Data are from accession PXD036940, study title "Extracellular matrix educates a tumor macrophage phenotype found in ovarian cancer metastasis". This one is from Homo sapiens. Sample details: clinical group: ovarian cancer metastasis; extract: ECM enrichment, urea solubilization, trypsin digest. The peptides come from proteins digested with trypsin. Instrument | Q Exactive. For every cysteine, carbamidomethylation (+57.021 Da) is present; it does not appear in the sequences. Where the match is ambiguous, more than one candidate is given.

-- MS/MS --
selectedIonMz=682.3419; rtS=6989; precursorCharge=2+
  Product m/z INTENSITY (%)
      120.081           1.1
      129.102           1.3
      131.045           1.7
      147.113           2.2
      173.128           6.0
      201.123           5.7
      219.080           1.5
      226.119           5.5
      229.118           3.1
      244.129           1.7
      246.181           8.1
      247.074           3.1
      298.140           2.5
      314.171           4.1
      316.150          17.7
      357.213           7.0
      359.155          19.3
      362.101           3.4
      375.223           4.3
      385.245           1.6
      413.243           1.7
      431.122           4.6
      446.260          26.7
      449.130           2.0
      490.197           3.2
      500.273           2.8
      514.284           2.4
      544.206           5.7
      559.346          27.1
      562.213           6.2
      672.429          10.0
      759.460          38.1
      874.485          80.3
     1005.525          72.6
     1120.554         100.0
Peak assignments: 129.102 y1-H2O; 131.045 b1; 147.113 y1; 173.128 internal SI-CO; 201.123 internal SI; 219.080 internal DM-CO; 226.119 b2-H2O; 229.118 internal LD; 244.129 b2; 246.181 y2; 247.074 internal DM; 298.140 internal DSI-H2O; 314.171 internal IAE; 316.150 internal DSI; 357.213 y3-H2O; 359.155 b3; 362.101 internal DMD; 375.223 y3; 385.245 internal SIIA; 446.260 y4; 449.130 internal DMDS; 490.197 b4; 559.346 y5; 672.429 y6; 759.460 y7; 874.485 y8; 1005.525 y9; 1120.554 y10
Sequence: [+43.0058]-SLDMDSIIAEVK [85%]; else anything else [15%]
Modified residues: carbamylation on the N-terminus
Formula: C57H98N14O22S
Calculated mass: 1362.6701 Da
Protein match: Keratin, type II cytoskeletal 8 (KRT8, P05787)
Location: 253-264
Protein's organism: Homo sapiens
Neutral mass: 1362.669 Da
Residues whose order the peaks leave open: none